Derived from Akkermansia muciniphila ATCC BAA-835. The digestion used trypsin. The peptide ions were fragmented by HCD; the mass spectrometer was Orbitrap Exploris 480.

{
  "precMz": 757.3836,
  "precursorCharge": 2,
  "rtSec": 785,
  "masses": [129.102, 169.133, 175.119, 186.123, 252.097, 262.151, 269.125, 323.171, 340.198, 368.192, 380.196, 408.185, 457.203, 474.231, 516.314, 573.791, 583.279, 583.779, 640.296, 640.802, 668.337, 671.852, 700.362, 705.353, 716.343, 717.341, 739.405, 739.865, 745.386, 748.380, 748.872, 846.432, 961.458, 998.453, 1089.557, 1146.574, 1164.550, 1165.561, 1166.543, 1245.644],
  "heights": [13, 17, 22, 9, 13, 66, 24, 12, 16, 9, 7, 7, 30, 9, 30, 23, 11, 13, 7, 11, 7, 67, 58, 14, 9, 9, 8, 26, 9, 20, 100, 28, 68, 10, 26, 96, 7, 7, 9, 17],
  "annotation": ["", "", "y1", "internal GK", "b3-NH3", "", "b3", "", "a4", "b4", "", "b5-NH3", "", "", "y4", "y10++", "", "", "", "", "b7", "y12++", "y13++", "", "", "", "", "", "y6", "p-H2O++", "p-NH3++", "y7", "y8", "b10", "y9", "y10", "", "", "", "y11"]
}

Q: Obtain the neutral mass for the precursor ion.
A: With 1.00728 as the proton mass, (m/z − 1.00728) × 2 = 1512.753 Da.

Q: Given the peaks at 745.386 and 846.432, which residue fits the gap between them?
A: The interval measures 101.046 and matches threonine (T), residue mass 101.048.

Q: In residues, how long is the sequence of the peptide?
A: The peptide is 14 residues long.

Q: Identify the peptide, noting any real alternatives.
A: NGPVGKDTNDLVER
Confidence: 99%

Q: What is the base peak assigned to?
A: The ion observed at m/z 748.872 is p-NH3++. It represents the whole peptide after loss of ammonia.

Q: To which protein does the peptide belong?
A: DUF362 domain-containing protein (Amuc_0961, B2UQQ8), residues 216 to 229.

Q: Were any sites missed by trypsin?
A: 1 missed: after K6.